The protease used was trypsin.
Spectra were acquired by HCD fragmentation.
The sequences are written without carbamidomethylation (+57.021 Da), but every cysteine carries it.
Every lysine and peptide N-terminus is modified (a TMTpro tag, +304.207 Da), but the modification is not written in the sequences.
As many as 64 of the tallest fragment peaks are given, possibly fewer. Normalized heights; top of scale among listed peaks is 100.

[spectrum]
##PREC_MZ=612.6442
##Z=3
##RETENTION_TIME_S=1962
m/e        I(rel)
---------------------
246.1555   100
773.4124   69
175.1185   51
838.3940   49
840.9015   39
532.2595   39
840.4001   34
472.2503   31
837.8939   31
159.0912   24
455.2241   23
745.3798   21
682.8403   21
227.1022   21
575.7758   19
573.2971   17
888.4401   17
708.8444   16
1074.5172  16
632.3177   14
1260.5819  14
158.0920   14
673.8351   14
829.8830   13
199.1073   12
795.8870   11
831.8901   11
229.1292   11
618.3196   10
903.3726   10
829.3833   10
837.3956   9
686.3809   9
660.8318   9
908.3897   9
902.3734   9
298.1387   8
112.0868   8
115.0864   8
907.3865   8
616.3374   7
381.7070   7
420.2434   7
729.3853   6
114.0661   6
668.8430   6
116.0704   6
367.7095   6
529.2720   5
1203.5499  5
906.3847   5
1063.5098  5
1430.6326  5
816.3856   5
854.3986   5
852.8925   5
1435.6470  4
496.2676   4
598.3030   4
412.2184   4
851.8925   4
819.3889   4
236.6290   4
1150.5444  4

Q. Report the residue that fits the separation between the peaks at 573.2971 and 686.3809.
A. Peak-to-peak difference 113.0838; matches leucine or isoleucine (L/I), residue mass 113.0841.

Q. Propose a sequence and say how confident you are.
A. DRGEWDSLTPEAR, probability 99%

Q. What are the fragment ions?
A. {"immonium R-NH3": 112.09, "y1-NH3": 158.09, "immonium W": 159.09, "y1": 175.12, "internal-TP": 199.11, "internal-PE": 227.10, "y2-NH3": 229.13, "y4 2+": 236.63, "y2": 246.16, "internal-PEA": 298.14, "b4 2+": 381.71, "b1": 420.24, "y4-NH3": 455.22, "y4": 472.25, "b6 2+": 532.26, "y5": 573.30, "b7 2+": 575.78, "b3-NH3": 616.34, "b8 2+": 632.32, "b9-H2O 2+": 673.84, "b9 2+": 682.84, "y6": 686.38, "y12 2+": 708.84, "b4-NH3": 745.38, "y7": 773.41, "b11 2+": 795.89, "y8": 888.44, "b6": 1063.51, "y9": 1074.52, "b7": 1150.54, "y11": 1260.58}

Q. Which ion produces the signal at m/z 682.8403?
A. At m/z 682.8403: b9 2+, corresponding to the first 9 residues (DRGEWDSLT), charge 2+.

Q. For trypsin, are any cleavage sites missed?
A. It contains 1, located after R2.